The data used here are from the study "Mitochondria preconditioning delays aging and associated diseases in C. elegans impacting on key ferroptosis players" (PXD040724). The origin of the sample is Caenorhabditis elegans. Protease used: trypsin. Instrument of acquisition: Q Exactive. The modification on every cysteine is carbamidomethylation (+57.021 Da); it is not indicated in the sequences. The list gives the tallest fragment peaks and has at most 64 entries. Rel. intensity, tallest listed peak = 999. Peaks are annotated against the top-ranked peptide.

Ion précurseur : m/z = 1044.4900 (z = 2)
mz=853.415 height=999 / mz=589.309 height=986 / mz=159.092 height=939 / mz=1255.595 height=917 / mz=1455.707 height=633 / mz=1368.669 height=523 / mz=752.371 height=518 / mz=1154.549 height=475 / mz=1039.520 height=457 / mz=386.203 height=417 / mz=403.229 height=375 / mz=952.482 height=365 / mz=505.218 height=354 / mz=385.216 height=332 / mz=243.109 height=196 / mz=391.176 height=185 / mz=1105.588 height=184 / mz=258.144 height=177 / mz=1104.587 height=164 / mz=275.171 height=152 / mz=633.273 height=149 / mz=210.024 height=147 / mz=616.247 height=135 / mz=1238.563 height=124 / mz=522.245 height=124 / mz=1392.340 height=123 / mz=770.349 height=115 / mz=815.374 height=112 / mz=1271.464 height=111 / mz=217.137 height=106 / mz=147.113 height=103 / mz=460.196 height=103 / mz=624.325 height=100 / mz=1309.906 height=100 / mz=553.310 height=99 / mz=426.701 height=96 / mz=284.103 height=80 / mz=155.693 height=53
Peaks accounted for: [(147.11, "y1 +K"), (275.17, "y2 +Q"), (403.23, "y3 +Q"), (589.31, "y4 +W"), (752.37, "y5 +Y"), (853.42, "y6 +T"), (952.48, "y7 +V"), (1039.52, "y8 +S"), (1154.55, "y9 +D"), (1255.60, "y10 +T"), (1368.67, "y11 +L"), (1455.71, "y12 +S"), (391.18, "b3 +FGW"), (505.22, "b4 +N"), (633.27, "b5 +Q"), (258.14, "y2-NH3"), (385.22, "y3-H2O"), (386.20, "y3-NH3"), (1238.56, "y10-NH3"), (616.25, "b5-NH3"), (815.37, "b7-H2O"), (243.11, "NQ internal"), (159.09, "immonium W")]
Top hit: FGWNQSLTDSVTYWQQK
Reliability: 99%
Lower-ranked matches: none in contention
Chemical formula: C96H134N24O29
Monoisotopic mass: 2086.9749 Da
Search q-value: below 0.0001
Protein: Phosphoethanolamine N-methyltransferase 1 (pmt-1, Q23552)
Protein positions: 359-375
Order taken from the database: F1-W3